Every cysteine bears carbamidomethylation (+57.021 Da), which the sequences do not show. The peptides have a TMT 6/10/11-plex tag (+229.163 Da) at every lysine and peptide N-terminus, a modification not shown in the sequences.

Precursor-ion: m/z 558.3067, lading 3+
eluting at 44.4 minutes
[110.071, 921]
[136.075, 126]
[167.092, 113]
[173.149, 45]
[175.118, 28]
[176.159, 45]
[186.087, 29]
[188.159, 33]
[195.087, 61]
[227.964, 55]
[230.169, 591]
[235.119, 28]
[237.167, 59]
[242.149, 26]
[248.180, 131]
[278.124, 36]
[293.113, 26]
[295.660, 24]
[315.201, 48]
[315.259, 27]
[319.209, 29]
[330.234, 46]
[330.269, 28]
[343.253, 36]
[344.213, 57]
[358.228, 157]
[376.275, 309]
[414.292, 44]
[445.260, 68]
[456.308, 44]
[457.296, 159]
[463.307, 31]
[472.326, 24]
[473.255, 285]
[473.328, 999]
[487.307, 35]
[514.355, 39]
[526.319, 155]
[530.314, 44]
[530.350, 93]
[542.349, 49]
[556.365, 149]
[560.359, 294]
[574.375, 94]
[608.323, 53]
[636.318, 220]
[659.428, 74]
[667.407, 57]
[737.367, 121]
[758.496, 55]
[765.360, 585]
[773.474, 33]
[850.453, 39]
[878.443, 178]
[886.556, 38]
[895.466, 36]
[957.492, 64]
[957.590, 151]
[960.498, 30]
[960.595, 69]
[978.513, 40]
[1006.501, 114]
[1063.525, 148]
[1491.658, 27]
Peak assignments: Imm-H = 110.071 | Imm-Y = 136.075 | int. GH-CO = 167.092 | int. QG = 186.087 | int. GH = 195.087 | tag ion = 230.169 | int. HP = 235.119 | y2²⁺ = 237.167 | int. LQ = 242.149 | int. EY = 293.113 | b1 = 344.213 | y1 = 376.275 | a2 = 445.260 | b2 = 473.255 | y2 = 473.328 | a3 = 608.323 | b3 = 636.318 | y4 = 667.407 | a4 = 737.367 | b4 = 765.360 | a5 = 850.453 | b5 = 878.443 | a6 = 978.513 | b6 = 1006.501 | b7 = 1063.525
Sequence: NEYELQGHPK [99%]
Chemical formula: C69[13C]8H119N17[15N]2O22
Intensity explained: 67%
Backbone bonds with an ion: 9 of 9
Taxon: Drosophila melanogaster
Residues the ladder does not order: none

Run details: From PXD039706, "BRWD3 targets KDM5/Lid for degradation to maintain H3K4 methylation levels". The biological material was derived from Drosophila melanogaster. Sample conditions: material: embryos; time: 18-24 h after egg laying; extract: anti-HA immunoprecipitation; mixed conditions: BRWD3-HA IP and Oregon-R control IP, 3 replicates each. Enzyme used for proteolysis: trypsin. The mass spectrometer used was Orbitrap Fusion, with HCD as the fragmentation method.